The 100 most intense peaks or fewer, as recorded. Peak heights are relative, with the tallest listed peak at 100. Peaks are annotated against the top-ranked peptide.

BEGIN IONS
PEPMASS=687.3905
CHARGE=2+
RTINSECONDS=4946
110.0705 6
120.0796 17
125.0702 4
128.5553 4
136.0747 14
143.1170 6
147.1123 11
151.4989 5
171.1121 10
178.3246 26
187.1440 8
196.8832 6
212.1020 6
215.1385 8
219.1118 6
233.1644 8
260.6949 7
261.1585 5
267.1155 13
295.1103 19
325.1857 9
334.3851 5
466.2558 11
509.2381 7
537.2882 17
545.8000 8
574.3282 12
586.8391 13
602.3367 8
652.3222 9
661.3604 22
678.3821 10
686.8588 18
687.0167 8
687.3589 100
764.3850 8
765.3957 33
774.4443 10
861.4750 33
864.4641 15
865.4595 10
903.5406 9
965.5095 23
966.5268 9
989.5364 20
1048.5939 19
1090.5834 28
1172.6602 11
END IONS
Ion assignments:
574.33 y6
661.36 y7
774.44 y8
861.48 y9
989.54 y10
1090.58 y11
545.80 y11++
602.34 y12++
171.11 b2
143.12 a2
678.38 precursor-H2O++
Likeliest peptide: VAITQSLSGTGALR (99%)
Chemical formula: C58H104N18O20
Calculated mass: 1372.7674 Da
Precursor error: -0.7 ppm
Intensity explained: 25%
Bond coverage: 7 of 13
Neutral mass: 1372.766 Da

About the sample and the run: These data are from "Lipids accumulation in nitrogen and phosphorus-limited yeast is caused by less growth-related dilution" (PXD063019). The study covers Yarrowia lipolytica and Rhodotorula toruloides. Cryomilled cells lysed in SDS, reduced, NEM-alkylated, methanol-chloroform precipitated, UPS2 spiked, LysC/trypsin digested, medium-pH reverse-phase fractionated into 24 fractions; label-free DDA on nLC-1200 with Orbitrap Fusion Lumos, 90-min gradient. Sample conditions: strain: IFO0880; material: cells; method: label-free data-dependent acquisition, Orbitrap Fusion Lumos. The enzyme used for digestion was trypsin. Acquired with HCD fragmentation.